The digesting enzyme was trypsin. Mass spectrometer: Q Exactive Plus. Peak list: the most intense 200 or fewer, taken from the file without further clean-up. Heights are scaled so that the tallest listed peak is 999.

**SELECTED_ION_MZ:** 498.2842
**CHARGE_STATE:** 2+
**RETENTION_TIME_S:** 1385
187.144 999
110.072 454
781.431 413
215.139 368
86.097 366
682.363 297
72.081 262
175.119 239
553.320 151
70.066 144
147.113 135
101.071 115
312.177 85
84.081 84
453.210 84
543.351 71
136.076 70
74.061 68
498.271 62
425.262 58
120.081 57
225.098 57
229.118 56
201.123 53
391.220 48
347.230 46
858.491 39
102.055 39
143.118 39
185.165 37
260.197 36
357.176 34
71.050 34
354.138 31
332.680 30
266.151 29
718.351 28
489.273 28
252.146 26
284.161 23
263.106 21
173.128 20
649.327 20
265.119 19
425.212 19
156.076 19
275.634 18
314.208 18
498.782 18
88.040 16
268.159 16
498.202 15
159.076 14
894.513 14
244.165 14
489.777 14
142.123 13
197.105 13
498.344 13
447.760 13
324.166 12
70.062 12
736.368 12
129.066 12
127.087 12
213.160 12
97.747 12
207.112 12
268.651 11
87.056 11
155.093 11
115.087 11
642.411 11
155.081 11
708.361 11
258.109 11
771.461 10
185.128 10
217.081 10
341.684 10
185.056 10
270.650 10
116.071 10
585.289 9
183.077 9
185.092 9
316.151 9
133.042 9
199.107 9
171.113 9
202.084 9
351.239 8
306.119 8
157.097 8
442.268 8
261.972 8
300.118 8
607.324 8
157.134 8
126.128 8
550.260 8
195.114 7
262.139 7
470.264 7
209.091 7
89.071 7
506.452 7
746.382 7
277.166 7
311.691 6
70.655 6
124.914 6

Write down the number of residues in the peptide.
Number of residues: 8.

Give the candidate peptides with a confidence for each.
TLVEQIHR (prob. 99%)

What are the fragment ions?
187.144	a2
110.072	Imm-H
781.431	y6
215.139	b2
86.097	Imm-L/I
682.363	y5
72.081	Imm-V
175.119	y1
553.320	y4
101.071	Imm-Q
312.177	y2
74.061	a1
425.262	y3
229.118	VE internal
201.123	VE-28 internal
391.220	y6^2
102.055	Imm-E
185.165	LV-28 internal
357.176	VEQ internal
332.680	y5-18^2
314.208	b3
894.513	y7
447.760	y7^2
213.160	LV internal
268.651	y4-17^2
258.109	EQ internal
341.684	y5^2
470.264	LVEQ internal
277.166	y4^2

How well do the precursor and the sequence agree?
Expected m/z 498.2853; deviation -2.1 ppm.

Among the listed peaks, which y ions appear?
y1, y2, y3, y4, y5, y6 and y7.